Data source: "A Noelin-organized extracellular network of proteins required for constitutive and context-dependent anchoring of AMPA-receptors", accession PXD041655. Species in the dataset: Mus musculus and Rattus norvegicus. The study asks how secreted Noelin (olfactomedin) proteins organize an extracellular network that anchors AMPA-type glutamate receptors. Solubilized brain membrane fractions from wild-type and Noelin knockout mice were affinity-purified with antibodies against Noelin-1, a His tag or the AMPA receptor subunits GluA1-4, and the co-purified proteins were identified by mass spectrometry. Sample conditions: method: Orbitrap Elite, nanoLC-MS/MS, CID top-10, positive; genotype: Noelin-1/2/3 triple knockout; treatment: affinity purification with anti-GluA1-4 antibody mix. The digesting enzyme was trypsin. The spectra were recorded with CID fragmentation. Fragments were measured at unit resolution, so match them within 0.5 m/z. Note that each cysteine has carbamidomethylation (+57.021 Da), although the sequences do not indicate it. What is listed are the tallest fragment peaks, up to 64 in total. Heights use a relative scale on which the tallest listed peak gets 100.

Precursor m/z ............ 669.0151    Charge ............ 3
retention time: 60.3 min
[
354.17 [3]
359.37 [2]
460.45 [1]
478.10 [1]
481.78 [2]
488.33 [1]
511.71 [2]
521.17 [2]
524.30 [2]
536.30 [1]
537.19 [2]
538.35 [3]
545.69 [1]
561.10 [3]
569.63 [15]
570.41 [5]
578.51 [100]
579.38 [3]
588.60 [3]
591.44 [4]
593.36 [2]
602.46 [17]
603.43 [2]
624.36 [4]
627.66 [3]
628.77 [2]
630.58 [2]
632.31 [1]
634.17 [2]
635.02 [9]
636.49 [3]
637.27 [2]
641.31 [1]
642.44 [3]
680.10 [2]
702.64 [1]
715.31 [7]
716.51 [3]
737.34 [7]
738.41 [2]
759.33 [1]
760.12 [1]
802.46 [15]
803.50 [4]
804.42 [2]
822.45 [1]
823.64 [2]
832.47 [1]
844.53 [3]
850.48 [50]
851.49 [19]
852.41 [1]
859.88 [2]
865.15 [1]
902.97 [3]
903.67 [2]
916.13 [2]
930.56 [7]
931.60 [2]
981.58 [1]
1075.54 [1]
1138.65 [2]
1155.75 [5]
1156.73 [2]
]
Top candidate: MKGFCLIPQQSINEAIR, 0.99
Molecular formula: C87H145N25O25S2; Precursor mass error: -2.5 ppm; Explained intensity: 74%; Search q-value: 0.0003; Residues the ladder does not order: M1-C5, P8-Q9, I12-R17
Assigned peaks: {"y6": 715.31, "y7": 802.46, "y8": 930.56, "y10": 1155.75, "y10++": 578.51, "y11++": 635.02, "b5": 624.36, "b6": 737.34, "b7": 850.48, "b9++": 538.35, "y10-H2O++": 569.63, "y5 or b10++": 602.46, "y6 13C": 716.51, "b6 13C": 738.41, "y7 13C": 803.50, "b7 13C": 851.49, "y8 13C": 931.60, "y10 13C": 1156.73}